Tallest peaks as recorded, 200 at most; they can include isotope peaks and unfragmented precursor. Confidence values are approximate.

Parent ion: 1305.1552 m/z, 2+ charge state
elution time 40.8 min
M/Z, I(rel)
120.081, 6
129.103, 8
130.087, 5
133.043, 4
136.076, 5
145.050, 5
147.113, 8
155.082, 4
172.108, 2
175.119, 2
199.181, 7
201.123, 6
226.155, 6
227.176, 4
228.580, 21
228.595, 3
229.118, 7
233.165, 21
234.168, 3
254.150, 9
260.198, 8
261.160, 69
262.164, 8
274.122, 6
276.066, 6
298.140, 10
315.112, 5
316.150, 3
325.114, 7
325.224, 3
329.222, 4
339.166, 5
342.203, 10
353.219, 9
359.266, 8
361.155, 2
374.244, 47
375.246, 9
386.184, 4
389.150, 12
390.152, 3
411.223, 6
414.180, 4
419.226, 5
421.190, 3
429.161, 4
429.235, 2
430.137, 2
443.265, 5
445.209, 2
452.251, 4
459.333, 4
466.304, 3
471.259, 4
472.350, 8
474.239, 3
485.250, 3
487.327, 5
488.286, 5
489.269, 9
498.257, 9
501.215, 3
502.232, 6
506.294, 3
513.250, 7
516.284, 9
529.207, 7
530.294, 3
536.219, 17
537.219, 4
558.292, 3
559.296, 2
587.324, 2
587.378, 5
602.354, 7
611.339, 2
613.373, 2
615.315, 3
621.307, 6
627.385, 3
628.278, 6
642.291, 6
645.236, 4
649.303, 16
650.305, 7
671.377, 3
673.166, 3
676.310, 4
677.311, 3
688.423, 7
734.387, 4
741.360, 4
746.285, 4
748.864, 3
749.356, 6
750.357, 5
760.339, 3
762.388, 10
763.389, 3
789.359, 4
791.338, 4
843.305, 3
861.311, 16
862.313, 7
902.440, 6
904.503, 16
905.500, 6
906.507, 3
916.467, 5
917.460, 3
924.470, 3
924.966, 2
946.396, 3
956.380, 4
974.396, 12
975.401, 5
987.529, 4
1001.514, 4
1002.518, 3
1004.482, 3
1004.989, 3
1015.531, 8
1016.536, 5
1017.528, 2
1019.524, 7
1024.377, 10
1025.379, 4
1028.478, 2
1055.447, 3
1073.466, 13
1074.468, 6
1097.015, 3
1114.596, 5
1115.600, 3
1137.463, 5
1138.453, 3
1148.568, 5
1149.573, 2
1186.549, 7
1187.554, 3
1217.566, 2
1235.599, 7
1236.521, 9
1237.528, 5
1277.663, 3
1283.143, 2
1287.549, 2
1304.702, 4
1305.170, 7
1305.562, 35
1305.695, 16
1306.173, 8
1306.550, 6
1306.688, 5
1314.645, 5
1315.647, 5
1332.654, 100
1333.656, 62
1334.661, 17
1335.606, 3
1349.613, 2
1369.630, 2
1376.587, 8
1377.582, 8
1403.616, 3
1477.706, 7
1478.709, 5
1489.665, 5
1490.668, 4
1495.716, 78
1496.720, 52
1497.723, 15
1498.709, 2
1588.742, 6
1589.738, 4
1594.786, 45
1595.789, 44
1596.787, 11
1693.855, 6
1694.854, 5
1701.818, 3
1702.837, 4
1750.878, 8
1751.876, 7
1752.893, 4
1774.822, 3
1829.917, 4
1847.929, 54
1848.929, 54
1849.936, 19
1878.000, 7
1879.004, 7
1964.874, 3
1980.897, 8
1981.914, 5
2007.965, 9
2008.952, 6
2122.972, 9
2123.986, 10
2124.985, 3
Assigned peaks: 120.081 F immonium | 129.103 y1-H2O | 130.087 y1-NH3 | 133.043 C(cam) immonium | 136.076 Y immonium | 147.113 y1 | 155.082 PG internal | 199.181 LI-CO internal | 201.123 ID-CO internal | 227.176 LI internal | 229.118 ID internal | 233.165 a2 | 234.168 a2 13C | 254.150 PGV internal | 260.198 y2 | 261.160 b2 | 262.164 b2 13C | 276.066 DC(cam) internal | 315.112 C(cam)PG internal | 342.203 LID internal | 353.219 PGVV internal | 359.266 y3 | 374.244 b3 | 375.246 b3 13C | 389.150 IDC(cam) internal | 390.152 IDC(cam) internal 13C | 414.180 C(cam)PGV internal | 419.226 GVVY internal | 429.161 PSED internal | 429.235 TDIV internal | 430.137 DC(cam)PG internal | 459.333 a4 | 472.350 y4 | 487.327 b4 | 489.269 FLID internal | 502.232 LIDC(cam) internal | 516.284 PGVVY internal | 587.378 y5 | 602.354 b5 | 645.236 PSEDSE internal | 688.423 y6 | 734.387 a6 | 762.388 b6 | 763.389 b6 13C | 904.503 y8 | 905.500 y8 13C | 906.507 y8 13C2 | 916.467 b8 | 924.470 y17 2+ | 924.966 y17 2+ 13C | 987.529 a9 | 1001.514 y9-H2O | 1002.518 y9-H2O 13C | 1004.482 y18 2+ | 1004.989 y18 2+ 13C | 1015.531 b9 | 1016.536 b9 13C | 1019.524 y9 | 1114.596 b10 | 1115.600 b10 13C | 1148.568 y10 | 1149.573 y10 13C | 1235.599 y11 | 1277.663 b11 | 1314.645 y12-H2O | 1315.647 y12-H2O 13C | 1332.654 y12 | 1333.656 y12 13C | 1334.661 y12 13C2 | 1477.706 y13-H2O | 1478.709 y13-H2O 13C | 1495.716 y13 | 1496.720 y13 13C | 1497.723 y13 13C2 | 1594.786 y14 | 1595.789 y14 13C | 1596.787 y14 13C2 | 1693.855 y15 | 1694.854 y15 13C | 1750.878 y16 | 1751.876 y16 13C | 1752.893 y16 13C2 | 1774.822 b16-H2O | 1829.917 y17-H2O | 1847.929 y17 | 1848.929 y17 13C | 1849.936 y17 13C2 | 2007.965 y18 | 2008.952 y18 13C | 2122.972 y19 | 2123.986 y19 13C | 2124.985 y19 13C2
Sequence: IFLIDC(cam)PGVVYPSEDSETDIVLK
Probability correct: 99%
Modifications: carbamidomethylation on C6
Molecular formula: C118H185N25O39S
Calculated monoisotopic mass: 2608.2982 Da
Cleavages seen: 20 of 22
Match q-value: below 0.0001
Source protein: Nucleolar GTP-binding protein 2 (GNL2, Q13823)
Location: 357-379
Observed mass: 2608.296 Da

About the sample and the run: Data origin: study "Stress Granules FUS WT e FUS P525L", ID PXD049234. Derived from Homo sapiens. Experimental condition: material: stress granule immunoprecipitate; genotype: FUS wild type; treatment: anti-GFP pull-down (GFP-G3BP1); stress: sodium arsenite 0.5 mM. Protein cleavage by trypsin. Which instrument and fragmentation? Orbitrap Exploris 480 and HCD.